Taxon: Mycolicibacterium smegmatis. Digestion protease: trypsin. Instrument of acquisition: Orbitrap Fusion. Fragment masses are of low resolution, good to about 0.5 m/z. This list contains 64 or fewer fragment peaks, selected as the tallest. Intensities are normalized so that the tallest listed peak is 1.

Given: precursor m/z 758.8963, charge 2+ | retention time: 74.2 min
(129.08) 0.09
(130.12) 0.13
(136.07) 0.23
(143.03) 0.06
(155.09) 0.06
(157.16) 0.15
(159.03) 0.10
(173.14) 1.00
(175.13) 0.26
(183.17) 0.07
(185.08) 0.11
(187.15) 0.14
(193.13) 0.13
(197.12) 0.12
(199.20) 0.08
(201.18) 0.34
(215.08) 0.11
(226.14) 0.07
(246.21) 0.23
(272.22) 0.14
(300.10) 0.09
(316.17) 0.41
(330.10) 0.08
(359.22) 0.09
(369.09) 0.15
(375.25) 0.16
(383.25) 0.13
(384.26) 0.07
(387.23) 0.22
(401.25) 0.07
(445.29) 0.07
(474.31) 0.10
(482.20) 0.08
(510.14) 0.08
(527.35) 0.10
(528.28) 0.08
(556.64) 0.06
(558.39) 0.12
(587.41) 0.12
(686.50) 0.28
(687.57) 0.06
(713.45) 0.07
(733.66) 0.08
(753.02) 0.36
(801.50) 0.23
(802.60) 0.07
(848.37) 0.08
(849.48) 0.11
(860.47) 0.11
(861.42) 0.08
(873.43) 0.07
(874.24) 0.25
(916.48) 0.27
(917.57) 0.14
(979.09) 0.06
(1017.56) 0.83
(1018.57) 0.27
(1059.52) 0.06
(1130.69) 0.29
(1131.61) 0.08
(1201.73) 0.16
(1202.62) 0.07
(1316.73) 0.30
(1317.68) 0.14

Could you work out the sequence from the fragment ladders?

Given a precursor m/z of 758.8963 and a charge of 2+, the neutral mass equals 1515.778 Da.

With water plus a proton (19.018) as the starting point, the y ladder from the C-terminus reads:
y1 175.13: +156.11 = R
y2 246.21: +71.08 = A
y3 375.25: +129.04 = E
y4 474.31: +99.06 = V
y5 587.41: +113.10 = L/I
y6 686.50: +99.09 = V
y7 801.50: +115.00 = D
y8 916.48: +114.98 = D
y9 1017.56: +101.08 = T
y10 1130.69: +113.13 = L/I
y11 1201.73: +71.04 = A
y12 1316.73: +115.00 = D
From the last y ion up to MH+: 200.06 = perhaps A + E, or L/I + S, or T + V (order unknown)

b ions: N-terminus first, starting mass one proton (1.007):
b2 201.18: +200.17 = perhaps A + E, or L/I + S, or T + V (order unknown)
b3 316.17: +114.99 = D
b4 387.23: +71.06 = A

Combined: [200.17]DALTDDVLVEAR. These steps give only the mass of each gap. I and L are not distinguished.

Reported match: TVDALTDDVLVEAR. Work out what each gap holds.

200.17 Da is TV, whose residues add up to 200.116.
Its calculated mass is 1515.778 Da, and the precursor gives 1515.778.

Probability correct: 99%
Ions assigned: 157.16 y1-H2O; 173.14 a2; 175.13 y1; 183.17 b2-H2O; 201.18 b2; 246.21 y2; 316.17 b3; 359.22 a4; 375.25 y3; 387.23 b4; 401.25 y7++; 474.31 y4; 587.41 y5; 686.50 y6; 687.57 y6 isotope; 801.50 y7; 802.60 y7 isotope; 916.48 y8; 917.57 y8 isotope; 1017.56 y9; 1018.57 y9 isotope; 1130.69 y10; 1131.61 y10 isotope; 1201.73 y11; 1202.62 y11 isotope; 1316.73 y12; 1317.68 y12 isotope